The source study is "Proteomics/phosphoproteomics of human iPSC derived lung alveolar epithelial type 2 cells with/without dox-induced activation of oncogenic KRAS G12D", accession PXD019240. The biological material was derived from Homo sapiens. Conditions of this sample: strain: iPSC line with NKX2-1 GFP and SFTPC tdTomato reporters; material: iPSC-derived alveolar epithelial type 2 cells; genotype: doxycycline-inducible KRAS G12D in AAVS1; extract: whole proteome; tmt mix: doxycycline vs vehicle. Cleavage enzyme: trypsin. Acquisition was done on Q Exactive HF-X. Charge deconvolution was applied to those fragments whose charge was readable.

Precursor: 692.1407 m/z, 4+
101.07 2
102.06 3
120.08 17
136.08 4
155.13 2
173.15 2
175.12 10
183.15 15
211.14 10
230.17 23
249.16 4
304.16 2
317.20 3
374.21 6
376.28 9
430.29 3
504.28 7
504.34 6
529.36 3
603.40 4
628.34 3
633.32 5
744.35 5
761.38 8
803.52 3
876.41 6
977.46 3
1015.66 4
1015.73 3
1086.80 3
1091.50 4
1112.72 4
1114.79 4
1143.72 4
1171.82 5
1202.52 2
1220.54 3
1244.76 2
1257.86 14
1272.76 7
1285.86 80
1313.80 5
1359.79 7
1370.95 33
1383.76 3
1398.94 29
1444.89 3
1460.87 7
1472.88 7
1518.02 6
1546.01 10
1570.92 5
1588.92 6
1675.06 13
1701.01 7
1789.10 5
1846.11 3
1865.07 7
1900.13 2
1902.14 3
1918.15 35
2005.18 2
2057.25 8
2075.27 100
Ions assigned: 175.12 [y1 +R], 304.16 [y2 +E], 504.28 [y4 +SL], 633.32 [y5 +E], 761.38 [y6 +Q], 876.41 [y7 +D], 977.46 [y8 +T], 1091.50 [y9 +N], 1220.54 [y10 +E], 1015.73 [b3 +[+229.1629]-K[+229.1629]K[+229.1629]A], 1114.79 [b4 +V], 1171.82 [b5 +G], 1285.86 [b6 +N], 1398.94 [b7 +I], 1546.01 [b8 +F], 1675.06 [b9 +E], 1789.10 [b10 +N], 2005.18 [b12 +TD], 744.35 [y6-NH3], 1202.52 [y10-H2O], 1086.80 [a4], 1257.86 [a6], 1370.95 [a7], 1518.02 [a8], 101.07 [imm. Q], 102.06 [imm. E], 120.08 [imm. F], 230.17 [intact tag]
Top candidate: [+229.1629]-K[+229.1629]K[+229.1629]AVGNIFENTDQESLER
P(correct): 99%
Also possible: n/a
Modifications: a TMT 6/10/11-plex tag on the N-terminus, a TMT 6/10/11-plex tag on K1 and a TMT 6/10/11-plex tag on K2
Elemental formula: C112[13C]12H204N29[15N]3O38
Mass error: +0.3 ppm
Share of listed intensity explained: 50%
Bond coverage: 14 of 17
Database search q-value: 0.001
Protein: Transcriptional and immune response regulator (TCIM, Q9NR00)
Protein positions: 33-50
Order taken from the database: K1-A3, S15-L16